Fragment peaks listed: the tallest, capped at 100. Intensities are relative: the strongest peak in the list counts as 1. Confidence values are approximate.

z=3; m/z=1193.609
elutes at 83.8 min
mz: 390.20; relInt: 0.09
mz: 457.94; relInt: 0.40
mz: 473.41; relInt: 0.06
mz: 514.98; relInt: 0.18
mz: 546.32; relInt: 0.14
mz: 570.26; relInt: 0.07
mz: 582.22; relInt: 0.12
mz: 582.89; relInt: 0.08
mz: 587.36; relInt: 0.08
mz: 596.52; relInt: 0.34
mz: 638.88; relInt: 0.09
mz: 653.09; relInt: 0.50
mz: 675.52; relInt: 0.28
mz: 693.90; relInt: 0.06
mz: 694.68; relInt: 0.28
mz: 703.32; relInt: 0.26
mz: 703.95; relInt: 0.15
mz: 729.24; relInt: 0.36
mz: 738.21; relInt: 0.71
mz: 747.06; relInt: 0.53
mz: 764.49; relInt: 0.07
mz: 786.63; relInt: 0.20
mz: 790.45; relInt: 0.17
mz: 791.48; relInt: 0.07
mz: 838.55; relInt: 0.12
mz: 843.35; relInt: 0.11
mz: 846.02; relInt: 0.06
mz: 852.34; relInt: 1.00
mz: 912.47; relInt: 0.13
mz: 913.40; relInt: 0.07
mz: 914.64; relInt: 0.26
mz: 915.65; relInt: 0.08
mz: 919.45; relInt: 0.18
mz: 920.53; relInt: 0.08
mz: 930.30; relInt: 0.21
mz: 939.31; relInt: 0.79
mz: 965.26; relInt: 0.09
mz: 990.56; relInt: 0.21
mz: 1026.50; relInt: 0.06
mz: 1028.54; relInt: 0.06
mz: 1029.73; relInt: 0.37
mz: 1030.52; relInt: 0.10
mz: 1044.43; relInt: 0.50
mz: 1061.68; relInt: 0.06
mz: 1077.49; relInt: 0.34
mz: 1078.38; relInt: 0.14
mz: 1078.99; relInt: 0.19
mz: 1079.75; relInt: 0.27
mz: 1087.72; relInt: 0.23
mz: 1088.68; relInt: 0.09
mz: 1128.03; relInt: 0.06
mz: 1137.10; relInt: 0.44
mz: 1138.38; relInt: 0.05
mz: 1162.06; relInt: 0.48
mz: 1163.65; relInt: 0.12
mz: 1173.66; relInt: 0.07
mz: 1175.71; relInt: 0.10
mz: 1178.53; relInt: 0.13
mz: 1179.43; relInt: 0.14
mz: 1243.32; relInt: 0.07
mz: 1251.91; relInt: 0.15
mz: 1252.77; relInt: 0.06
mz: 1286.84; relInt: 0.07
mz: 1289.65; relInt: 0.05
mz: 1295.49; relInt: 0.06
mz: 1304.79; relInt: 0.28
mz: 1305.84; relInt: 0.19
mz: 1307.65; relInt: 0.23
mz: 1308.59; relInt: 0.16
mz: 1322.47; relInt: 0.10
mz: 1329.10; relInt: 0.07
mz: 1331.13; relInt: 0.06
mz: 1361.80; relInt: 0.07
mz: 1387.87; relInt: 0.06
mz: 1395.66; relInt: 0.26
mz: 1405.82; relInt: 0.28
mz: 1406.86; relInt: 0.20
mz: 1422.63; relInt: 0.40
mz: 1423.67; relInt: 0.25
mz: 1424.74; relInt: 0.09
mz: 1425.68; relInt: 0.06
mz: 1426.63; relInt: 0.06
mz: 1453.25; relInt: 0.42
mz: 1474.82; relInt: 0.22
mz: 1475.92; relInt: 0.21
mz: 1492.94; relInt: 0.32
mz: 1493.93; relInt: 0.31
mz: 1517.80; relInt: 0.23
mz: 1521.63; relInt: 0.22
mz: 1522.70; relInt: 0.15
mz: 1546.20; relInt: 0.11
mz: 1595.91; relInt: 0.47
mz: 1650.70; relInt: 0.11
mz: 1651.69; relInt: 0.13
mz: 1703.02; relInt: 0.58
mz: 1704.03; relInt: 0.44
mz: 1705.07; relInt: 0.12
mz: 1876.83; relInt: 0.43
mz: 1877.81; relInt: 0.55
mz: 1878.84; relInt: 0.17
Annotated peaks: 390.20 y_3+ | 546.32 y_5+ | 790.45 y_7+ | 919.45 y_8+ | 990.56 y_9+ | 1077.49 y_10+ | 1178.53 y_11+ | 1307.65 y_12+ | 1422.63 y_13+ | 1521.63 y_14+ | 1650.70 y_15+ | 1876.83 y_17+ | 939.31 y_17++ | 1044.43 y_19++ | 1087.72 y_20++ | 1138.38 y_21++ | 587.36 b_1+ | 914.64 b_4+ | 457.94 b_4++ | 1028.54 b_5+ | 514.98 b_5++ | 596.52 b_6++ | 1304.79 b_7+ | 653.09 b_7++ | 1405.82 b_8+ | 1492.94 b_9+ | 747.06 b_9++ | 852.34 b_11++ | 965.26 b_13++ | 1029.73 b_14++ | 1137.10 b_16++ | 1251.91 b_18++ | 1295.49 b_19++ | 1395.66 b_21++ | 1546.20 b_24++ | 1289.65 y_12-H2O+ | 1173.66 b_6-H2O+ | 1387.87 b_8-H2O+ | 1474.82 b_9-H2O+ | 1703.02 b_11+ or b_27++ | 791.48 y_7+ isotope | 915.65 b_4+ isotope | 920.53 y_8+ isotope | 1078.38 y_10+ isotope | 1305.84 b_7+ isotope | 1308.59 y_12+ isotope | 1406.86 b_8+ isotope | 1423.67 y_13+ isotope | 1493.93 b_9+ isotope | 1522.70 y_14+ isotope | 1651.69 y_15+ isotope | 1877.81 y_17+ isotope
Candidate peptides:
* (tmt)-K(tmt)VLDNYLTSPLPEEVDETSAEDEGVSQR (confidence 0.99)
PTMs: a TMT 6/10/11-plex tag on the N-terminus and a TMT 6/10/11-plex tag on K1; Monoisotopic mass: 3577.8041 Da; Explained intensity: 62%; Backbone bonds with an ion: 20 of 27; Source protein: Chloride intracellular channel protein 1 (CLIC1, O00299); Protein positions: 138-165

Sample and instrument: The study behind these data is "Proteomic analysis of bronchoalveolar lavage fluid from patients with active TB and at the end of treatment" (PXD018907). Taxonomy: Homo sapiens. Sample conditions: material: bronchoalveolar lavage fluid supernatant; mixed groups: active TB pretreatment and end of treatment in one TMT set; extract: albumin and IgG depleted, C18 StageTip fractionated peptides; fraction: fraction 3. Proteins were cut into peptides with trypsin. The instrument in this experiment was Orbitrap Fusion Lumos; ions were fragmented by CID. Low-resolution MS/MS; allow 0.5 m/z on fragment masses.